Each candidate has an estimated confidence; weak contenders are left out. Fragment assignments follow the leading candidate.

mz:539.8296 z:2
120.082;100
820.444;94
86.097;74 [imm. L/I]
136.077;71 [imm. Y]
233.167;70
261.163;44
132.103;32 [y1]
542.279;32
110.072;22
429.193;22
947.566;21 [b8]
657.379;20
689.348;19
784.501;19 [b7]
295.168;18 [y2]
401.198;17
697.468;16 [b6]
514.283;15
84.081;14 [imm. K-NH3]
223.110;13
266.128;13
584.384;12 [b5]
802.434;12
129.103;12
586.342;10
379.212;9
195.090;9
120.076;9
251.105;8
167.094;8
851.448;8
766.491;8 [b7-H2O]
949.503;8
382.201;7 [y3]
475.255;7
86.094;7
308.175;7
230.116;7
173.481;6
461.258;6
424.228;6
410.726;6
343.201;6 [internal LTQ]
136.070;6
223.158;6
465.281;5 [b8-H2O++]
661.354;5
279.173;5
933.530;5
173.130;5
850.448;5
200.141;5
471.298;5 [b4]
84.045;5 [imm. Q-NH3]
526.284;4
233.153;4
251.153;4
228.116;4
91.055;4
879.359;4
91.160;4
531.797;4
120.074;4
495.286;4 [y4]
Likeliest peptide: KLTQILSYL
Est. probability: 0.99
Modifications: none; Theoretical neutral mass: 1077.6434 Da; Intensity explained: 31%; Backbone bonds with an ion: 5 of 8; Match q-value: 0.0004; Protein: Protein Red (IK, Q13123); Observed mass: 1077.645 Da; Stretches of unproven order: K1-Q4
Another precursor seems to contribute: FLYAGHIFL, 2+, precursor 540.80. Ions: b2 261.163, y2 279.173, b3 424.228, y5 586.342, y6 657.379, b6 689.348, b7 802.434, y7 820.444, y8 933.530, b8 949.503

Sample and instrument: Sample organism: Homo sapiens. Recorded for this sample: run type: fraction series; strain: SK-N-MC expressing HLA-A*02:01; material: cells; health: Ewing sarcoma; treatment: interferon gamma; dose: 100 IU/mL; time: 24 h; extract: HLA class I peptides (bb7.2 immunoprecipitation); fraction: 8. Protease digestion: not performed. Run on Orbitrap Fusion, fragmented with HCD.